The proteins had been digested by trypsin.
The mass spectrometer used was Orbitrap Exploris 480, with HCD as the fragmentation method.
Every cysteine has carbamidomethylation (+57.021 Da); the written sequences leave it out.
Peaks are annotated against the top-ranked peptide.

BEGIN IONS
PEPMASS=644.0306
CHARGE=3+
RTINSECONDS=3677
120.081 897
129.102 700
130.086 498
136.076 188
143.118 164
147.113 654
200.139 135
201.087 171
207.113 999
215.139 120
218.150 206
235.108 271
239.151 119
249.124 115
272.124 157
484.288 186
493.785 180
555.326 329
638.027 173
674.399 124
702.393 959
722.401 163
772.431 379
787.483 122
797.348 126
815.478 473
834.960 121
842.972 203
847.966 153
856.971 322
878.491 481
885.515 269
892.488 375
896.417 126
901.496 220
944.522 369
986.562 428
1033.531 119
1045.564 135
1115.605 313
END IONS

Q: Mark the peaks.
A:
120.081 → b2-17^2
129.102 → y1-18
130.086 → y1-17
147.113 → y1
200.139 → y2-18
201.087 → internal EA
215.139 → internal TI
218.150 → y2
239.151 → b2-17
484.288 → b4
493.785 → y9^2
555.326 → b5
638.027 → parent-18^3
674.399 → a6
702.393 → b6
722.401 → b12^2
772.431 → y7
787.483 → a7
815.478 → b7
847.966 → b15-18^2
856.971 → b15^2
885.515 → y8
892.488 → b16^2
944.522 → b8
986.562 → y9
1045.564 → b9
1115.605 → y10

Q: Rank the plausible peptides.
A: VRVEAFLETIERPATAK
Confidence: secure

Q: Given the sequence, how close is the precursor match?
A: By calculation the m/z is 644.0301, which means an error of +0.8 ppm.

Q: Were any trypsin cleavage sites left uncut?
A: 1 in total, after R2.

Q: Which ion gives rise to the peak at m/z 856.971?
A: m/z: 856.971 | Ion: b15^2 | Description: the first 15 residues (VRVEAFLETIERPAT), charge 2+

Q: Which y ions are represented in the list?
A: y1, y2, y7, y8, y9 and y10.